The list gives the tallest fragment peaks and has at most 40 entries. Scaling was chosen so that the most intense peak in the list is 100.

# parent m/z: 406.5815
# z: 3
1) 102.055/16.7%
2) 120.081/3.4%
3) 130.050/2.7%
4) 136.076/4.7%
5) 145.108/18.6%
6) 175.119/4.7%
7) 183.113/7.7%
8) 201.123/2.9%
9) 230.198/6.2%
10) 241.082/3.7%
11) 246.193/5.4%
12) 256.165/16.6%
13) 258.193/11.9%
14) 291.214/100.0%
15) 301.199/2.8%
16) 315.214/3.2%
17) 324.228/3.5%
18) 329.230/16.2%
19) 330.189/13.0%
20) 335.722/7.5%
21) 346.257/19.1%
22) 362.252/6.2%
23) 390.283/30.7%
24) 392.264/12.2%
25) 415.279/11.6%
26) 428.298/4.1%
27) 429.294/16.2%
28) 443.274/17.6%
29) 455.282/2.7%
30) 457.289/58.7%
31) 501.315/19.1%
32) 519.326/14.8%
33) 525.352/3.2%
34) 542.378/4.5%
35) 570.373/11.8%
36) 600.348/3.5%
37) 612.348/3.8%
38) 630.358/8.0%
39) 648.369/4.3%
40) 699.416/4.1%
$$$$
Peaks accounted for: 291.214 (y1); 390.283 (y2); 519.326 (y3); 648.369 (y4); 258.193 (b1); 329.230 (b2); 457.289 (b3); 570.373 (b4); 699.416 (b5); 501.315 (y3-H2O); 630.358 (y4-H2O); 230.198 (a1); 429.294 (a3); 542.378 (a4); 102.055 (E immonium); 145.108 (intact tag)
Candidates:
1. [+144.1021]-IAQLEEVK[+144.1021], probability 0.99
Modifications: an iTRAQ 4-plex tag on the N-terminus and an iTRAQ 4-plex tag on K8
Elemental formula: C49[13C]6H96N12[15N]2O16
Theoretical neutral mass: 1216.7271 Da
Bond coverage: 7 of 7
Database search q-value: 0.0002
Source protein: ATP synthase peripheral stalk subunit b, mitochondrial (Atp5pb, Q9CQQ7)
Observed mass: 1216.723 Da

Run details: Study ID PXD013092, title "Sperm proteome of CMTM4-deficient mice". The sample derives from Mus musculus. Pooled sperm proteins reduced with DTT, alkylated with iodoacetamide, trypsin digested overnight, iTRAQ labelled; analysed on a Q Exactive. Sample details: material: sperm; itraq mix: Cmtm4 knockout and wild type. The digestion used trypsin. Measured on Q Exactive.